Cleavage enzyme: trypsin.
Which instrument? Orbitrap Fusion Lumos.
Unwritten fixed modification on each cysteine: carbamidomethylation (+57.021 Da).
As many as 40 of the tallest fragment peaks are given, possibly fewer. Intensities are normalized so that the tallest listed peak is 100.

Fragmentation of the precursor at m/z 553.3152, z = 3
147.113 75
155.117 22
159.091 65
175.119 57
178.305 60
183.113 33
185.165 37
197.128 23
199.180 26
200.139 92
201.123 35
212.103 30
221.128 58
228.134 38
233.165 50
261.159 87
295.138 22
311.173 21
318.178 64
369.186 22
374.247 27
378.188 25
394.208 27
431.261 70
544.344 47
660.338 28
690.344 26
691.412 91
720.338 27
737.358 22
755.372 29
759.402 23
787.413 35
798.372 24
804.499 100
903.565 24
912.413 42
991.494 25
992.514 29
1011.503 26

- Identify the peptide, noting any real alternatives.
  NLTNPNTVIFLIGNK
Probability: 0.99

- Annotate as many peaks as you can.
    147.113 y1
  183.113 TV-H2O internal
  200.139 a2
  201.123 TV internal
  212.103 NP internal
  228.134 b2
  261.159 y2
  311.173 b3-H2O
  318.178 y3
  374.247 IFL internal
  431.261 y4
  544.344 y5
  691.412 y6
  737.358 b7-H2O
  755.372 b7
  804.499 y7
  903.565 y8

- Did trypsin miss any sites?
  It has none.